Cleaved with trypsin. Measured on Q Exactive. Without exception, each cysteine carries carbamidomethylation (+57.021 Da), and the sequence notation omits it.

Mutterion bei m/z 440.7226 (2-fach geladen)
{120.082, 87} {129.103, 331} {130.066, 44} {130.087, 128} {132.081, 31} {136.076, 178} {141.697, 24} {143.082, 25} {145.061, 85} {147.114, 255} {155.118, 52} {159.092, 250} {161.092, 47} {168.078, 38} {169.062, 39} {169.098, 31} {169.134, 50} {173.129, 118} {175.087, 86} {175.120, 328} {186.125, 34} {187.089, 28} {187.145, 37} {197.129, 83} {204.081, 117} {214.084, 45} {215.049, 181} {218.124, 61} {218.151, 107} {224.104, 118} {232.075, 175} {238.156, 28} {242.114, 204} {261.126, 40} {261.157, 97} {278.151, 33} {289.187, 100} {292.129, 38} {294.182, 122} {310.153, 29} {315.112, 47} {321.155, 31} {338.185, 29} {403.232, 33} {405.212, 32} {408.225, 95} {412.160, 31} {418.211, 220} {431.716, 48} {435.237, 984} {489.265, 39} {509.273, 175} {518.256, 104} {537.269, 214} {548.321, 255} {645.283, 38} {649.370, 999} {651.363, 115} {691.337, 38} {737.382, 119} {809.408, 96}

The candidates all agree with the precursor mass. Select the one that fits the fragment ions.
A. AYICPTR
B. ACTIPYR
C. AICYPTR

Answer B: ACTIPYR. The counts of b and y ions that match are 2 for A, 7 for B and 2 for C.

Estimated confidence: 99%
Fragment annotation: y1 at 175.12; y2 at 338.19; y3 at 435.24; y4 at 548.32; y5 at 649.37; y6 at 809.41; b2 at 232.08; y2-NH3 at 321.16; y3-NH3 at 418.21; b3-H2O at 315.11; a2 at 204.08; precursor-H2O++ at 431.72; internal PY at 261.13; immonium Y at 136.08